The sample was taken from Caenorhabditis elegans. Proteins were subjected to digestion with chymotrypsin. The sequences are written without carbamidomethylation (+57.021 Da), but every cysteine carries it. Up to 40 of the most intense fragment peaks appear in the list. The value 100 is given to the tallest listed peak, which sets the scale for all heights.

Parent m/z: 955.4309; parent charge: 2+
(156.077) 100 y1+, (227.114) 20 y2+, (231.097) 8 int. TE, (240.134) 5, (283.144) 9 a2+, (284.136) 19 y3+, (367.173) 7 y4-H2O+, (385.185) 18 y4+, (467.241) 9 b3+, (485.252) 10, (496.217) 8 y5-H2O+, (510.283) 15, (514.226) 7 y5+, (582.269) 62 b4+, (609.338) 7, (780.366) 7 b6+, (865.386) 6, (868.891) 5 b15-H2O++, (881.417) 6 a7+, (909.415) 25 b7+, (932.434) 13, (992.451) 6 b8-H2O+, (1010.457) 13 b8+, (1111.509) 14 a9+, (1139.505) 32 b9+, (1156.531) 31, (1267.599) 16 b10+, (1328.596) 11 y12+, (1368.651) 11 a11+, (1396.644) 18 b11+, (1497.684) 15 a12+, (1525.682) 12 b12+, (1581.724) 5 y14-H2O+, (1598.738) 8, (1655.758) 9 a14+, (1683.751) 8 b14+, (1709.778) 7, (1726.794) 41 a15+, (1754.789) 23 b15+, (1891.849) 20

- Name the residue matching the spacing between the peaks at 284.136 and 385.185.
  The gap amounts to 101.049; the matching residue is threonine (T) at residue mass 101.048.

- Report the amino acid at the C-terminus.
  Histidine [H].

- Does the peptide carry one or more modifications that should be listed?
  No reportable modification.

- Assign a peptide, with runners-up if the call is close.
  FYRDPTETEKEETGAH
Chance of being right: 99%

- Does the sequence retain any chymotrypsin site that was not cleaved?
  Number missed: 2, directly after F1 and Y2.

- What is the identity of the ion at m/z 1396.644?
  m/z 1396.644 = b11+; the first 11 residues (FYRDPTETEKE), charge 1+.

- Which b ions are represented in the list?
  b3, b4, b6, b7, b8, b9, b10, b11, b12, b14 and b15.

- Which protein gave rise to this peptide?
  Small ribosomal subunit protein uS2 (rps-0, P46769), residues 208 to 223.